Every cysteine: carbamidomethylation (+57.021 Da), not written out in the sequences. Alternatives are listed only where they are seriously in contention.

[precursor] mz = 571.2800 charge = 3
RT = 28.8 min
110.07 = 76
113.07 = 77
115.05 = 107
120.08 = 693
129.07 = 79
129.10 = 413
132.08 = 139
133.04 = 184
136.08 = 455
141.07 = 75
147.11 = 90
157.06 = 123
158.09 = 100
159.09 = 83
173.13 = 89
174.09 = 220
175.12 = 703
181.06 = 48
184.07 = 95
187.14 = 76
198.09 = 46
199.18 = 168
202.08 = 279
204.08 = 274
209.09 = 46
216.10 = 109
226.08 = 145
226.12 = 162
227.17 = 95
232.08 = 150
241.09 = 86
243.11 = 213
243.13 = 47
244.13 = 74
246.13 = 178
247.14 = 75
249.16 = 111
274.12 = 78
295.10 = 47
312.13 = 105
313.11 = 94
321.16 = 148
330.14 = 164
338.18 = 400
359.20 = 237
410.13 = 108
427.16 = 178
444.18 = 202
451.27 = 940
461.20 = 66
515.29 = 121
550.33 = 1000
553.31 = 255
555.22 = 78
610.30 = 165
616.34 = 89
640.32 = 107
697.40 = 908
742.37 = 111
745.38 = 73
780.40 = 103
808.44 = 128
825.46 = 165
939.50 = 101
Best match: NSQNQSNNQFVLYR, probability 0.90
Theoretical neutral mass: 1710.8074 Da
Explained intensity: 62%
Protein: Kininogen-1 (KNG1, P01042)
Protein's organism: Homo sapiens
Stretches of unproven order: N1-S2, Q5-N7
Identified fragments: 175.12 -> y1+ | 338.18 -> y2+ | 451.27 -> y3+ | 550.33 -> y4+ | 697.40 -> y5+ | 825.46 -> y6+ | 939.50 -> y7+ | 202.08 -> b2+ | 330.14 -> b3+ | 444.18 -> b4+ | 158.09 -> y1-NH3+ | 321.16 -> y2-NH3+ | 808.44 -> y6-NH3+ | 184.07 -> b2-H2O+ | 312.13 -> b3-H2O+ | 313.11 -> b3-NH3+ | 427.16 -> b4-NH3+ | 555.22 -> b5-NH3+ | 174.09 -> a2+ | 198.09 -> int SQ-H2O | 216.10 -> int SQ | 243.11 -> int QN | 247.14 -> int FV | 120.08 -> imm. F | 136.08 -> imm. Y

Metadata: Taxon: Homo sapiens. The sample: material: urine; clinical group: healthy; extract: protein fraction (ultrafiltration retentate, digested); fraction: fraction 6; method: LC-MS/MS, Q Exactive. Peptides were fragmented with HCD.